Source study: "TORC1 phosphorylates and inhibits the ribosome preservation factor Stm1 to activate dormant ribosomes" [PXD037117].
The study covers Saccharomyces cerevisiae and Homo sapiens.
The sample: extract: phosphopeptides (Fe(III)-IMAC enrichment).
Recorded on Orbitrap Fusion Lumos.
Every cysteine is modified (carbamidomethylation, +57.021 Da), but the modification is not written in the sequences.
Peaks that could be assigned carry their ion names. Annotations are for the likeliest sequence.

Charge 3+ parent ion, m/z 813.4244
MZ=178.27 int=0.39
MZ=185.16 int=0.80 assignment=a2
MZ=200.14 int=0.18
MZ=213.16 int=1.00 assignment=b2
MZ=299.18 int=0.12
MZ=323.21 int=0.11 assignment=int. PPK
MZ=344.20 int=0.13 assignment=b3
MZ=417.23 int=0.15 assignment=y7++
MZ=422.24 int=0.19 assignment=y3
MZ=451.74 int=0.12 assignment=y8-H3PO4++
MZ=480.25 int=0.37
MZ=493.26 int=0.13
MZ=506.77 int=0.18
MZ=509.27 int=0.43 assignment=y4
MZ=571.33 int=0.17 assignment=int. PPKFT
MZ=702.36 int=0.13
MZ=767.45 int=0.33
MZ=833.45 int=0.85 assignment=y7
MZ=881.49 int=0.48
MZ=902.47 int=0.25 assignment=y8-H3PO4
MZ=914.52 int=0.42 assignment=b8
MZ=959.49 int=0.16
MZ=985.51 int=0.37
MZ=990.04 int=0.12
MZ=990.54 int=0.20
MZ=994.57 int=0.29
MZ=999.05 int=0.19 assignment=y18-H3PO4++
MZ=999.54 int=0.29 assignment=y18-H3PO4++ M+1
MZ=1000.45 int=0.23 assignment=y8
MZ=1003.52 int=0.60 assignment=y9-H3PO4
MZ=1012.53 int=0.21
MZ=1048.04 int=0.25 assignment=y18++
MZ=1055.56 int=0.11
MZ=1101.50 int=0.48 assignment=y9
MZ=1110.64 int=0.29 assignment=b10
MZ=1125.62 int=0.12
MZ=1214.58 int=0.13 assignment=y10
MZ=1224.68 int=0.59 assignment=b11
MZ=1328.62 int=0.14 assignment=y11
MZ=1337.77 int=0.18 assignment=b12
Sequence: VIMPPKFTPVNITS[+79.9663]PNLSFQK
Estimated confidence: 99%
Alternatives: none close
PTMs: phosphorylation on S14
Molecular formula: C110H177N26O32PS
Mass error: +1.4 ppm
Matched intensity: 67%